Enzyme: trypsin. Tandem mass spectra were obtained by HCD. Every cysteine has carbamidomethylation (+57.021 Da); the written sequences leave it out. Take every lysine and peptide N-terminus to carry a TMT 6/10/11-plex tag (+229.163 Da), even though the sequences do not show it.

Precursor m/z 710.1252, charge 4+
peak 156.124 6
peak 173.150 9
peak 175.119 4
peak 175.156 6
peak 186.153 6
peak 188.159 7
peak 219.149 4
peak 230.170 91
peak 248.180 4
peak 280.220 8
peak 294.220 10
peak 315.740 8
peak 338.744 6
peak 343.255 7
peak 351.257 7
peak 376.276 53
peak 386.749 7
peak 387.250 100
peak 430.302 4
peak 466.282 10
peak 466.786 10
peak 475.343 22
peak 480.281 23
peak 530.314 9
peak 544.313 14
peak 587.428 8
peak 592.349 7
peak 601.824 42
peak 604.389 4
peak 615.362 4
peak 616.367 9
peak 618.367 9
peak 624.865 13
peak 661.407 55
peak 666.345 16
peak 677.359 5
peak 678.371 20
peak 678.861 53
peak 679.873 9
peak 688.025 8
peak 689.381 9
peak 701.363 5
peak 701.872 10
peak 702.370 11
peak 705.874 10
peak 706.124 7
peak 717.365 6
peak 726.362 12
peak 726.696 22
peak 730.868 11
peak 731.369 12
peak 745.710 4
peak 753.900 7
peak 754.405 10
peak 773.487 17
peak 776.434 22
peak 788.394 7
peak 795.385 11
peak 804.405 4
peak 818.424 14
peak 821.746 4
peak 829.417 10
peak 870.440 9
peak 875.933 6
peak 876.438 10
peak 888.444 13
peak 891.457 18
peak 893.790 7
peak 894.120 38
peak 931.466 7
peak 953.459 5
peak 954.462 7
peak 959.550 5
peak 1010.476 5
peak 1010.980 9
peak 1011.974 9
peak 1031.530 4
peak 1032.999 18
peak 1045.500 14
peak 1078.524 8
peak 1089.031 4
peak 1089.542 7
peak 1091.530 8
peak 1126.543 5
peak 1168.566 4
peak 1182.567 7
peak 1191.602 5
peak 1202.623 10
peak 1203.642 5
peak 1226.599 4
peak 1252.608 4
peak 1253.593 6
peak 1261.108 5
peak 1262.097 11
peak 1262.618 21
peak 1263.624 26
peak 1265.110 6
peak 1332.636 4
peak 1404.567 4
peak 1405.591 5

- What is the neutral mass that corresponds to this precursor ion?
  2836.472 Da, obtained as 4 × (m/z − 1.00728).

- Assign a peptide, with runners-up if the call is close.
  KADGEQDEEEKDDGEVK
Confidence: very high

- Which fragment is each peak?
  230.170,intact tag
294.220,b1^2+
376.276,y1
387.250,b3^2+
475.343,y2
480.281,b5^2+
544.313,b6^2+
587.428,b1
601.824,b7^2+
604.389,y3
624.865,y7^2+
661.407,y4
666.345,b8^2+
688.025,b12^3+
689.381,y8^2+
705.874,precursor-NH3^4+
706.124,precursor-NH3^4+ isotope
717.365,int(EKDD)
726.362,b13^3+
726.696,b13^3+ isotope
730.868,b9^2+
731.369,b9^2+ isotope
753.900,y9^2+
754.405,y9^2+ isotope
773.487,b3
776.434,y5
788.394,b15^3+
795.385,b10^2+
818.424,y10^2+
875.933,y11^2+
876.438,y11^2+ isotope
891.457,y6
931.466,y12-NH3^2+
959.550,b5
1031.530,b12^2+
1032.999,y14^2+
1089.031,b13^2+
1089.542,b13^2+ isotope
1202.623,b7

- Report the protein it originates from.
  Cell division cycle and apoptosis regulator protein 1 (Ccar1, Q8CH18, Mus musculus), residues 604 to 620.

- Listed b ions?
  b1, b3, b5, b6, b7, b8, b9, b10, b12, b13 and b15.

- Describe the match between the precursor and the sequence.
  Referenced to the computed m/z of 710.1260, the error is -1.1 ppm.

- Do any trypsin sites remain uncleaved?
  It contains 2, located after K1 and K11.